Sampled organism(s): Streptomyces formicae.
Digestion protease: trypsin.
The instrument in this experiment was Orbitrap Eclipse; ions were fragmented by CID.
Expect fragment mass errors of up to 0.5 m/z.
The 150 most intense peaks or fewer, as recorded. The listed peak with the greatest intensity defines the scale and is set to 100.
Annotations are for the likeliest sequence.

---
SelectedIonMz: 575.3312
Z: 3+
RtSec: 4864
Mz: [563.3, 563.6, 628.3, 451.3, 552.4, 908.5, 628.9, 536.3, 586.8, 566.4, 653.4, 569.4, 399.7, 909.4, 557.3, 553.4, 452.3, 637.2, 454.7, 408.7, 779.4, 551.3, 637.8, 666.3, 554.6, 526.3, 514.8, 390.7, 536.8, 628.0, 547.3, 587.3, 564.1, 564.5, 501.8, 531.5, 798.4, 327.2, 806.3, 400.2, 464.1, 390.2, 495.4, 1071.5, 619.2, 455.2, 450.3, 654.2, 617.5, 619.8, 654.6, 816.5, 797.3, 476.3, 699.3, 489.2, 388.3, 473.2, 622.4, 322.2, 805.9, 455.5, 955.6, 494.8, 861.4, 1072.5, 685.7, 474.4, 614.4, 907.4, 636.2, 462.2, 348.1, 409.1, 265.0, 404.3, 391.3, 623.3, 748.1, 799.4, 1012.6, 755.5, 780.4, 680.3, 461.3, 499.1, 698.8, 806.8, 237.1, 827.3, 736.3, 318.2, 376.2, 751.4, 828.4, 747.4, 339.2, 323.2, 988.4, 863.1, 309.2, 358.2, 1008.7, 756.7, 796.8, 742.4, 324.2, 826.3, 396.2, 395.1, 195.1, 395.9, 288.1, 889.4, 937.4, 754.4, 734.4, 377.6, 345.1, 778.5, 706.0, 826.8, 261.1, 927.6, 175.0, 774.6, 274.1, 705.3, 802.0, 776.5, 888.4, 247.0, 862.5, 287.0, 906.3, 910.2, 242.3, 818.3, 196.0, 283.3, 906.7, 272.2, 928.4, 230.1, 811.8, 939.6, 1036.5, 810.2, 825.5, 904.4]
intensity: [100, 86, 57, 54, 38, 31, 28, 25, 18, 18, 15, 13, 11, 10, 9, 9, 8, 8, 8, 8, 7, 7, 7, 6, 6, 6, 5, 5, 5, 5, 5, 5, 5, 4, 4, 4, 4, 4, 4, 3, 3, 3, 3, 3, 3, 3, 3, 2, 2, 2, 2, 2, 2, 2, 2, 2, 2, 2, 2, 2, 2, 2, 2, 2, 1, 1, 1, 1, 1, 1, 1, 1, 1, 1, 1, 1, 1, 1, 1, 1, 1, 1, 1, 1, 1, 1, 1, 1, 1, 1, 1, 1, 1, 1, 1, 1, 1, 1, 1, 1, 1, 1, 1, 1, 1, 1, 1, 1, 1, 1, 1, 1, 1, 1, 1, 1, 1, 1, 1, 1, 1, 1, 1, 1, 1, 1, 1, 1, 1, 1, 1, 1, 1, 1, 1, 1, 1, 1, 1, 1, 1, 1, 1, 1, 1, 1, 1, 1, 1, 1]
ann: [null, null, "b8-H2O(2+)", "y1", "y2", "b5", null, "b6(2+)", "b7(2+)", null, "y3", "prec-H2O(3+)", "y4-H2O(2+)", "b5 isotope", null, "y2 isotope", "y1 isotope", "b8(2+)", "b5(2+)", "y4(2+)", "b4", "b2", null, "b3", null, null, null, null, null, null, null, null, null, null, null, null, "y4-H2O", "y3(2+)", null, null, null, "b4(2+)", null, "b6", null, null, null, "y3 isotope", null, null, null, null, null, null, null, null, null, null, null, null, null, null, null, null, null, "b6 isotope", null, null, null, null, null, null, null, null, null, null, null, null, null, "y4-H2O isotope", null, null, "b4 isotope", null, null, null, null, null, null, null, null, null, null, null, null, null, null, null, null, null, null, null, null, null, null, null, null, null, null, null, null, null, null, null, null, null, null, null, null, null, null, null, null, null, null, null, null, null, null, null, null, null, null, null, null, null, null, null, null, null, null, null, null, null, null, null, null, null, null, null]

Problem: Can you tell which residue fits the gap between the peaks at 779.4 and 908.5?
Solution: The two peaks differ by 129.1; this matches glutamate (E), residue mass 129.0.

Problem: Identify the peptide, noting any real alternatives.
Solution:
1) [TMTpro]-VFDIEYTTK[TMTpro] (0.99)

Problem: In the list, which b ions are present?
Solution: b2, b3, b4, b5, b6, b7 and b8.

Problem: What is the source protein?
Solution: SgaA (KY5_0274, A0A291Q127), residues 247 to 255.